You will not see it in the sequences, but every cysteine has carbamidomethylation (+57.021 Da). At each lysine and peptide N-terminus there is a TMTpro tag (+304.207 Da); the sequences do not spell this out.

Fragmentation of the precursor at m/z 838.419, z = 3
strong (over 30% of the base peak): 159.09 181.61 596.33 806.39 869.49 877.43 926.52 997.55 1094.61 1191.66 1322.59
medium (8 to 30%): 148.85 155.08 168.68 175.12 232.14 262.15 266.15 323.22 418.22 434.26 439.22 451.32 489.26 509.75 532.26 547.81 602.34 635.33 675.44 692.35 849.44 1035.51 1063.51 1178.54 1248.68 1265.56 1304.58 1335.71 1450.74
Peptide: EGSGGNAWDSGPPAGPGILAWGR
Assignment confidence: 99%
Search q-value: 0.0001
Species: Homo sapiens
Observed mass: 2512.235 Da
Order not fixed by the main ion series: G2-G4, P16-I18
Peak labels:
- y1, 175.12
- y2, 232.14
- y3, 418.22
- y4, 489.26
- y5, 602.34
- y8, 869.49
- y9, 926.52
- y10, 997.55
- y11, 1094.61
- y11++, 547.81
- y12, 1191.66
- y12++, 596.33
- y13, 1248.68
- y14, 1335.71
- y15, 1450.74
- b1, 434.26
- b4, 635.33
- b5, 692.35
- b6, 806.39
- b7, 877.43
- b8, 1063.51
- b9, 1178.54
- b10, 1265.56
- b11, 1322.59
- b11-H2O, 1304.58
- a7, 849.44
- a8, 1035.51
- internal-GP, 155.08
- internal-PPA, 266.15
- Imm-W, 159.09

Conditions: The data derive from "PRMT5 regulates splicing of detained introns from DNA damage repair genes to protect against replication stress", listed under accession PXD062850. Sample from Homo sapiens. Experimental condition: material: Merkel cell carcinoma cells. Proteolysis: trypsin. Mass spectrometer Orbitrap Eclipse, fragmentation HCD.